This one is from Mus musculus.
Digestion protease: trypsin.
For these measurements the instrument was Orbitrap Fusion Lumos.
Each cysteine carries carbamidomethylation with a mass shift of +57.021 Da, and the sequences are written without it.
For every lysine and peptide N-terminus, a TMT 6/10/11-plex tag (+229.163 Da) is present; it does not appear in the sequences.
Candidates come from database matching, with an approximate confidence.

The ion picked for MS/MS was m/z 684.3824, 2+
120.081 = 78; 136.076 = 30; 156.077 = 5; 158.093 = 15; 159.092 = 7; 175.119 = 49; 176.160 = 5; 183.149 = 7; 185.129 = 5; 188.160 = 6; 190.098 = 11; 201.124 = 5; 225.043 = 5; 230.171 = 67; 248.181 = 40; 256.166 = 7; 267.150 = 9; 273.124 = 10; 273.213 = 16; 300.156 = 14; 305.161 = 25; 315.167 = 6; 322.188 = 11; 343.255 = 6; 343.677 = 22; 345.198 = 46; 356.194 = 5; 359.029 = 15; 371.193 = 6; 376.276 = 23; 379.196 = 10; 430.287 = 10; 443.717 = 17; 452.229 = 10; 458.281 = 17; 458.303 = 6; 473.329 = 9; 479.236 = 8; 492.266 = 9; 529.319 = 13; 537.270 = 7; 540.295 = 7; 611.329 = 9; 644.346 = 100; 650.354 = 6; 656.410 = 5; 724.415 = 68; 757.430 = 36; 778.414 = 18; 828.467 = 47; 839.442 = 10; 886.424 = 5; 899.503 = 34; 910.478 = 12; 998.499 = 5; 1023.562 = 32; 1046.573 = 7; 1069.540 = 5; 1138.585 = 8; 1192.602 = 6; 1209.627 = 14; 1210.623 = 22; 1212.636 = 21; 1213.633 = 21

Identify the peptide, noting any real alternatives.
DLADIAAFFR (almost certain, 99%)

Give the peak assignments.
y1 +R at 175.119 | y2 +F at 322.188 | y4 +AF at 540.295 | y5 +A at 611.329 | y6 +I at 724.415 | y7 +D at 839.442 | y8 +A at 910.478 | y9 +L at 1023.562 | b1 +D at 345.198 | b2 +L at 458.281 | b3 +A at 529.319 | b4 +D at 644.346 | b5 +I at 757.430 | b6 +A at 828.467 | b7 +A at 899.503 | b8 +F at 1046.573 | y1-NH3 at 158.093 | y2-NH3 at 305.161 | y3-NH3 at 452.229 | a2 at 430.287 | int(LA) at 185.129 | int(IAA) at 256.166 | int(LAD) at 300.156 | int(ADIA) at 371.193 | F immonium at 120.081 | intact tag at 230.171

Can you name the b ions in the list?
b1, b2, b3, b4, b5, b6, b7 and b8.